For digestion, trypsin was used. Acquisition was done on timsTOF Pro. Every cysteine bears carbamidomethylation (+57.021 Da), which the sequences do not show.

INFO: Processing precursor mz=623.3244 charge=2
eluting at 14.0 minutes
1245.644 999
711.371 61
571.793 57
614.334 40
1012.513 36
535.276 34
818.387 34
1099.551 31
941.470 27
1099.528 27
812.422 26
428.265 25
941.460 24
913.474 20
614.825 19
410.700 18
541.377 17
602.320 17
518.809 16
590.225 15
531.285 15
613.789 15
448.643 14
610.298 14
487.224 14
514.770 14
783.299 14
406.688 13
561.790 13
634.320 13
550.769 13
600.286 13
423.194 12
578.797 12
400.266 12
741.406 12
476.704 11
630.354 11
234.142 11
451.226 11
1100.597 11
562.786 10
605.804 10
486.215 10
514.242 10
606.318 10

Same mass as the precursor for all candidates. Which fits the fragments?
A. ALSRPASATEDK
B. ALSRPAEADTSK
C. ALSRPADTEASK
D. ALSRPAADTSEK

Answer: C

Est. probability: 99%
Explained peaks:
mz,ion
234.14,y2
400.27,a4
428.27,b4
535.28,y5
578.80,y11-H2O^2+
711.37,b7
812.42,b8
818.39,y8
913.47,a9
941.47,b9
1012.51,b10
1099.53,b11
1245.64,precursor